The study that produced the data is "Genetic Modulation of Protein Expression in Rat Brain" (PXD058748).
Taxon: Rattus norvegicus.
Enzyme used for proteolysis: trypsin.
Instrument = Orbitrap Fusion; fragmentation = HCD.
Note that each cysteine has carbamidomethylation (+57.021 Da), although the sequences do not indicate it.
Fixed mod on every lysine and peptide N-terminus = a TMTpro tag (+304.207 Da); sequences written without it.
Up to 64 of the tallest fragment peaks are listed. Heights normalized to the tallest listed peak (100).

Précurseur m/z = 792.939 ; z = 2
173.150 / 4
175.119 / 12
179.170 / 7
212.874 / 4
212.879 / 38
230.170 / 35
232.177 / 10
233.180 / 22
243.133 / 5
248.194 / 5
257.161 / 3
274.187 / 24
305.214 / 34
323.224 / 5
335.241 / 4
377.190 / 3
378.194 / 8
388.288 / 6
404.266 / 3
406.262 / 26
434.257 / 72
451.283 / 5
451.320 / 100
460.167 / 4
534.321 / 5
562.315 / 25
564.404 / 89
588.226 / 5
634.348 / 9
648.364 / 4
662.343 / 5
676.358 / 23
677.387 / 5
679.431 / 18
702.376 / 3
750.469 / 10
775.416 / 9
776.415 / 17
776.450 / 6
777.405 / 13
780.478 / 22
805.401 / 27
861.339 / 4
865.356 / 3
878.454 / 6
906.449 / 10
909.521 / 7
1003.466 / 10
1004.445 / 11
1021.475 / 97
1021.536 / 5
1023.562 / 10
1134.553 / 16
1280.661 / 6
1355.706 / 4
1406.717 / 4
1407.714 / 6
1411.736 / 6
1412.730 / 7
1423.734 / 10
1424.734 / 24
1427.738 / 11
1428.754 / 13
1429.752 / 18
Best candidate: EQNETDIK
Assignment confidence: high
Also possible: none in contention
Calculated monoisotopic mass: 1583.8652 Da
Cleavages seen: 7 of 7
Protein's organism: Rattus norvegicus
Residues whose order the peaks leave open: none
Marked peaks:
y1	451.320
y2	564.404
y3	679.431
y4	780.478
y5	909.521
y6	1023.562
b1	434.257
b2	562.315
b3	676.358
b4	805.401
b5	906.449
b6	1021.475
b7	1134.553
b6-H2O	1003.466
b6-NH3	1004.445
a1	406.262
a2	534.321
a3	648.364
a4	777.405
a5	878.454
int(NETD)	460.167
whole tag	305.214